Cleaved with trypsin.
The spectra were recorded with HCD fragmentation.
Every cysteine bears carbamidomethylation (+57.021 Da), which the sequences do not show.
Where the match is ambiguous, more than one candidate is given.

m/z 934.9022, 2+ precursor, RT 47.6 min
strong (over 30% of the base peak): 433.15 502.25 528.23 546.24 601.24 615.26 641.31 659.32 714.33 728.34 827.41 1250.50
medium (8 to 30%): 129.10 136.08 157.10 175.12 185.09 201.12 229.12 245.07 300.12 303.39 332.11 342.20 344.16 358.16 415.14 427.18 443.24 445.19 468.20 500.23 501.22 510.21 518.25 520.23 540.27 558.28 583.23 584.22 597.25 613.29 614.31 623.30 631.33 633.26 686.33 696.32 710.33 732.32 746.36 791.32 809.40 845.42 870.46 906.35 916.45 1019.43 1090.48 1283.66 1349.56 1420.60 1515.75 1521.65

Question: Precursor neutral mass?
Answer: 1867.790 Da, from (m/z − 1.00728) × 2.

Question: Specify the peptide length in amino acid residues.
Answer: 16 residues.

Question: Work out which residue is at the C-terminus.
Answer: Lysine (K)

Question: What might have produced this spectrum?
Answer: SPYTAVCAIDCEPEEK [99%]

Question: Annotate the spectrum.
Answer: y4 = 502.25; y6 = 791.32; y7 = 906.35; y8 = 1019.43; y8²⁺ = 510.21; y9 = 1090.48; y10 = 1250.50; y11 = 1349.56; y12 = 1420.60; y13 = 1521.65; b2 = 185.09; b5 = 520.23; y1-H2O = 129.10; y8-H2O²⁺ = 501.22; a2 = 157.10; imm. Y = 136.08

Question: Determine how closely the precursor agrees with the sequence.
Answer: The error is -3.7 ppm, given a calculated m/z of 934.9057.

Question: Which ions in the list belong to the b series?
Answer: b2 and b5.

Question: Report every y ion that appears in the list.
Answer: y4, y6, y7, y8, y9, y10, y11, y12 and y13.